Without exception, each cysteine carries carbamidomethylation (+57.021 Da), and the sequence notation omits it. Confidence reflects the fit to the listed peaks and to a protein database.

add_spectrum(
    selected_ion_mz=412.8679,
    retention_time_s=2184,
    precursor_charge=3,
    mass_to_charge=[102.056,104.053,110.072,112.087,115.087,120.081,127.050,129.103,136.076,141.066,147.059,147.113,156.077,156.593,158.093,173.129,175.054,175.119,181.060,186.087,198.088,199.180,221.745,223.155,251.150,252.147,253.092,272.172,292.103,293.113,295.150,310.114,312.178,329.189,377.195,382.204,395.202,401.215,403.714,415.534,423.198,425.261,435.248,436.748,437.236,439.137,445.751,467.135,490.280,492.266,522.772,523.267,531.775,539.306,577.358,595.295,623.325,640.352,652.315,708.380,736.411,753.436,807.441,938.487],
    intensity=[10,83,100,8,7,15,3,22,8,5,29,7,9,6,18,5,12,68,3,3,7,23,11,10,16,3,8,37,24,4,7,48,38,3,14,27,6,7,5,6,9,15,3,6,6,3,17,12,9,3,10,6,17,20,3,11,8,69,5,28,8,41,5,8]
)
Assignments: y1 = 175.119 | y2 = 312.178 | y2^2 = 156.593 | y3 = 425.261 | y4 = 539.306 | y5 = 640.352 | y6 = 753.436 | y7^2 = 445.751 | y9^2 = 531.775 | b1 = 175.054 | y1-NH3 = 158.093 | y2-NH3 = 295.150 | y5-NH3 = 623.325 | y6-NH3 = 736.411 | y7-H2O^2 = 436.748 | y7-NH3^2 = 437.236 | y9-H2O^2 = 522.772 | y9-NH3^2 = 523.267 | a1 = 147.059 | internal HL-CO = 223.155 | internal HL = 251.150 | internal DH = 253.092 | internal GDH = 310.114 | internal GDHL = 423.198 | immonium M = 104.053 | immonium H = 110.072 | immonium R-NH3 = 112.087
Possible identities:
#1 (+43.01)-MGDHLTNLHR 0.99
Modified residues: carbamylation on the N-terminus
Formula: C50H81N19O16S
Calculated monoisotopic mass: 1235.5829 Da
Error: -0.9 ppm
Bonds covered: 8 of 9
Protein match: Ferritin light chain (FTL, P02792)
Organism: Homo sapiens
Precursor neutral mass: 1235.582 Da

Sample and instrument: Sampled organism(s): Homo sapiens. The study tests whether extracting human tissue proteins with Triton X-100/TBS buffer, enriching low-abundance proteins with ProteoMiner and fractionating peptides helps find 'missing proteins' not yet confirmed by mass spectrometry. Bladder, colon, kidney and liver tissues were each analysed as many peptide fractions. Candidates were then checked by PRM. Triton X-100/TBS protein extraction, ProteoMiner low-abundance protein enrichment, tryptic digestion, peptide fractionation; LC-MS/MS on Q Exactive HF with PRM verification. Conditions of this sample: material: liver tissue; method: LC-MS/MS, Q Exactive HF. Digestion enzyme: trypsin. Peptide fragmentation: HCD.